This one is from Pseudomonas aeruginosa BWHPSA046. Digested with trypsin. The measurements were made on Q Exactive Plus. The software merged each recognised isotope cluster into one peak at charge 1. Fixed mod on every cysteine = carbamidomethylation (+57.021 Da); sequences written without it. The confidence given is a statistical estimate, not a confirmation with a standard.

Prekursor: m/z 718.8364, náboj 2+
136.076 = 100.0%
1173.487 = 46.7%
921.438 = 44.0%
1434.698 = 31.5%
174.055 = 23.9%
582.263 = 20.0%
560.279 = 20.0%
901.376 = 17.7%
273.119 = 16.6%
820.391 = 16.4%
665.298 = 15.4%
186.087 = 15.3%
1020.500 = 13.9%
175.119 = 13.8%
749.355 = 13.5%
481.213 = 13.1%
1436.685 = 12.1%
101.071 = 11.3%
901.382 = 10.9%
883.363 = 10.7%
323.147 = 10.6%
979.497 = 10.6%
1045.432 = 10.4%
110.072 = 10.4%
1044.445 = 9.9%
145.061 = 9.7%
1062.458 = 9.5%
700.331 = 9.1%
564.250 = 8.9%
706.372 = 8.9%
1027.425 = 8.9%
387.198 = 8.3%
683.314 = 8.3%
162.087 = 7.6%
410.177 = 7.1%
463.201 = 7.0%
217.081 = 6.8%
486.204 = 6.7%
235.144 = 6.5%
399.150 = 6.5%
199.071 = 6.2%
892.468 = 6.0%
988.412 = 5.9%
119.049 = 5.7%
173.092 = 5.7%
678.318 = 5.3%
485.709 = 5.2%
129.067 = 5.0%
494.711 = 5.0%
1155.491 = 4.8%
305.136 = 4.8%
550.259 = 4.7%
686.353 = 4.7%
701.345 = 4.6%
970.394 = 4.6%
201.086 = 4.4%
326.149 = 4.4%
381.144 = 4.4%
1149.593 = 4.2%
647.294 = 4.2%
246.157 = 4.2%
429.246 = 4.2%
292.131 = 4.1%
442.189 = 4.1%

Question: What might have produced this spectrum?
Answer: EASEVTAAQYPDR
Confidence: 99%

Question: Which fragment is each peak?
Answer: 175.119 is y1 | 387.198 is y3 | 550.259 is y4 | 678.318 is y5 | 749.355 is y6 | 820.391 is y7 | 921.438 is y8 | 1020.500 is y9 | 201.086 is b2 | 273.119 is y2-NH3 | 399.150 is b4-H2O | 173.092 is a2 | 101.071 is immonium Q | 136.076 is immonium Y

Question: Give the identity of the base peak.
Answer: You are looking at immonium Y at m/z 136.076, which corresponds to the immonium ion of tyrosine.

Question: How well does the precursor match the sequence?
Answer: The expected m/z is 718.8362, making the error +0.2 ppm.

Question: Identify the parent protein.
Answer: RNA helicase (hrpB_2, A0A5E5RA14), residues 863 to 875 (other genes whose proteins hold it: 5).